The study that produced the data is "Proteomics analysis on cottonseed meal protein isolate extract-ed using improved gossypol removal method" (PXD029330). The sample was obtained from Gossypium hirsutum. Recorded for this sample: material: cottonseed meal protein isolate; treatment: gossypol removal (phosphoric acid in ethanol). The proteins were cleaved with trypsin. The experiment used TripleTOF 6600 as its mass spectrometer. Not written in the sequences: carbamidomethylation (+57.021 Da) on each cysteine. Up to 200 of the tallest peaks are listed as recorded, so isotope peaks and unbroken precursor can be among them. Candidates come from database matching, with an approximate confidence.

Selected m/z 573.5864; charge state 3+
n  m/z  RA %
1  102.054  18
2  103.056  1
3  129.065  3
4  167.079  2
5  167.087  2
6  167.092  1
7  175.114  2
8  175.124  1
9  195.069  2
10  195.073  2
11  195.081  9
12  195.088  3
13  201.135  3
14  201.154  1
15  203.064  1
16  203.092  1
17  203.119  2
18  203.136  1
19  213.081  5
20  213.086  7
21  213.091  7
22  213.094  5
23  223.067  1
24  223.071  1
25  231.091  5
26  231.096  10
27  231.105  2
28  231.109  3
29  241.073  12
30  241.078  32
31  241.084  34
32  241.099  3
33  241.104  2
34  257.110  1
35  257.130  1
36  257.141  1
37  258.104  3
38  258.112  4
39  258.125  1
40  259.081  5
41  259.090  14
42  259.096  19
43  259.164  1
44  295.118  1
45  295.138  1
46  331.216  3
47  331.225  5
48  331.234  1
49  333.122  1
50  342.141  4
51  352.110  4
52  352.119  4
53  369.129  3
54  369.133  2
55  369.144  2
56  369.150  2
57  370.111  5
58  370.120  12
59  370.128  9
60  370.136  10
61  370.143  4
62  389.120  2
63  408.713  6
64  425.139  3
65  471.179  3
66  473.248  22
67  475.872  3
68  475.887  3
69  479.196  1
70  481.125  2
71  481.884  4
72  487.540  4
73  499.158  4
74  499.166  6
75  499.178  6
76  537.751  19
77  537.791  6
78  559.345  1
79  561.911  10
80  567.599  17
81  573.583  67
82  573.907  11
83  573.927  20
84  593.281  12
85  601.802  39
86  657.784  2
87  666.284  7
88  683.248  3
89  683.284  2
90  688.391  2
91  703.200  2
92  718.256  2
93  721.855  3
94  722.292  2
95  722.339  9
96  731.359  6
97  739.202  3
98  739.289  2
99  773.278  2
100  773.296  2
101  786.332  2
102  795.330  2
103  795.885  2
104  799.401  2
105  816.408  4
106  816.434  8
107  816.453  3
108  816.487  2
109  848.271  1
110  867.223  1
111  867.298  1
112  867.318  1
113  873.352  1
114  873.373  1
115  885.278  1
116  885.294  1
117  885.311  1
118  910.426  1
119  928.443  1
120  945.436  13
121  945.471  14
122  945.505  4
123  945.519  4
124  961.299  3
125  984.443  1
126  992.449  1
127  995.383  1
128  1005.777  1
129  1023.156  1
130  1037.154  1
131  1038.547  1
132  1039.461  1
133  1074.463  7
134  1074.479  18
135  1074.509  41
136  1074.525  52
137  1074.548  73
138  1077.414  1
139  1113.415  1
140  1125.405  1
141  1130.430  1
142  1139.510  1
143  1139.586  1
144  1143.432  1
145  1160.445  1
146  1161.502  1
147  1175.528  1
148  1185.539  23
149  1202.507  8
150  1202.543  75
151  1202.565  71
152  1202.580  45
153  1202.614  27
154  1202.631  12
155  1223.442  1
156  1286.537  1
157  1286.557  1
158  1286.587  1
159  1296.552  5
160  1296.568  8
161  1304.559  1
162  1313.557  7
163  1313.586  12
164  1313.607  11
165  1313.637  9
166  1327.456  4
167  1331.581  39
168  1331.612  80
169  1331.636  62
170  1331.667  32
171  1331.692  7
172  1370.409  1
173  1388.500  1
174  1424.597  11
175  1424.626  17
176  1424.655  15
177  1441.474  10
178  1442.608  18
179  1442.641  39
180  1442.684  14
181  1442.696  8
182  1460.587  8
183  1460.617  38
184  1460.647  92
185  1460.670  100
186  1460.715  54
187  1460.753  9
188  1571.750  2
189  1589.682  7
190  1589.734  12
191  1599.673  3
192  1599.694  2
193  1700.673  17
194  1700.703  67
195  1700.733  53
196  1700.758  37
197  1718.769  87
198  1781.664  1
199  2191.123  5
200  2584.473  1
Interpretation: EEEEQEEQEVERR [high]
Elemental formula: C67H107N21O32
Calculated monoisotopic mass: 1717.7391 Da
Intensity explained: 29%
Bonds covered: 8 of 12
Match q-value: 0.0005
Precursor neutral mass: 1717.737 Da
Order not fixed by the main ion series: Q8-E11
Peak identities:
331.22  y2
816.43  y6
408.71  y6^2
945.47  y7
473.25  y7^2
1074.53  y8
1202.58  y9
601.80  y9^2
1331.61  y10
1460.67  y11
1589.68  y12
259.09  b2
799.40  y6-NH3
928.44  y7-NH3
1185.54  y9-NH3
593.28  y9-NH3^2
1313.61  y10-H2O
1442.64  y11-H2O
241.08  b2-H2O
370.13  b3-H2O
499.17  b4-H2O
885.31  b7-H2O
102.05  a1
231.10  a2
573.58  p^3
103.06  a1+i